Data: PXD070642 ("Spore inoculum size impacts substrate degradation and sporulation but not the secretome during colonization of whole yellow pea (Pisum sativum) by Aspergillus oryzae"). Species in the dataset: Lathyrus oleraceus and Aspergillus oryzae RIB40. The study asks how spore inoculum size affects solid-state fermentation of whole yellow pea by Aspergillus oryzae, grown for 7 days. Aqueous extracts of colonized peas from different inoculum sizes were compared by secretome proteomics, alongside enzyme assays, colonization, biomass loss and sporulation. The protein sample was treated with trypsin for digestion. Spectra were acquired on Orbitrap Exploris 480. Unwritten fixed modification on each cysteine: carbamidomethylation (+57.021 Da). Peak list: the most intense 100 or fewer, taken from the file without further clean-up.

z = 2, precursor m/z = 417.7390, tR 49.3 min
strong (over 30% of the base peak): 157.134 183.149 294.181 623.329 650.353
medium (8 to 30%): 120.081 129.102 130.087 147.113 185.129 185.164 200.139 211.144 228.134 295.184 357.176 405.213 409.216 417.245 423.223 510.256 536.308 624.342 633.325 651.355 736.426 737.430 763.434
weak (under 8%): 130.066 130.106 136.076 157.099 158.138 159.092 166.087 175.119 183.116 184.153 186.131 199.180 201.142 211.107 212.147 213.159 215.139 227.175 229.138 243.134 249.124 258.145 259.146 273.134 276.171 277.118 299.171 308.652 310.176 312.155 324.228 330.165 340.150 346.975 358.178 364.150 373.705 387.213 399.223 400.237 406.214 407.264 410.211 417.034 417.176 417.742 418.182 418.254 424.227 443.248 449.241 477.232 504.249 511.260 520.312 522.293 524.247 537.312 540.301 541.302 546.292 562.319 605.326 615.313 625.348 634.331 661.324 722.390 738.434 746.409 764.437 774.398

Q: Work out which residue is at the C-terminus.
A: Lysine [K].

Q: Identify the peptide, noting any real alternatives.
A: {"ALNIEFK": 0.99}

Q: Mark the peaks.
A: y1 at 147.113 | y2 at 294.181 | y3 at 423.223 | y4 at 536.308 | y5 at 650.353 | y6 at 763.434 | b2 at 185.129 | b3 at 299.171 | y1-H2O at 129.102 | y1-NH3 at 130.087 | y2-H2O at 276.171 | y3-H2O at 405.213 | y5-NH3 at 633.325 | y6-NH3 at 746.409 | y6-NH3 2+ at 373.705 | a2 at 157.134 | parent 2+ at 417.742 | int LN-CO at 200.139 | int IE-CO at 215.139 | int LN at 228.134 | int IE at 243.134 | int EF-CO at 249.124 | int EF at 277.118 | int NIE at 357.176 | int NIEF at 504.249 | F immonium at 120.081 | y1-H2O iso1 at 130.106 | a2 iso1 at 158.138 | b2 iso1 at 186.131 | int LN-CO iso1 at 201.142 | int LN iso1 at 229.138 | y2 iso1 at 295.184 | int NIE iso1 at 358.178 | y3-H2O iso1 at 406.214 | y3 iso1 at 424.227 | y4 iso1 at 537.312 | y5-NH3 iso1 at 634.331 | y5 iso1 at 651.355 | y6 iso1 at 764.437

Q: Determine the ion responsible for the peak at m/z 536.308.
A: The peak at m/z 536.308 is assigned to y4, which represents the last 4 residues (IEFK), charge 1+.

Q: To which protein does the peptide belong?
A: Phosphatidylglycerol/phosphatidylinositol transfer protein (pltp, O94183, Aspergillus oryzae), residues 166 to 172.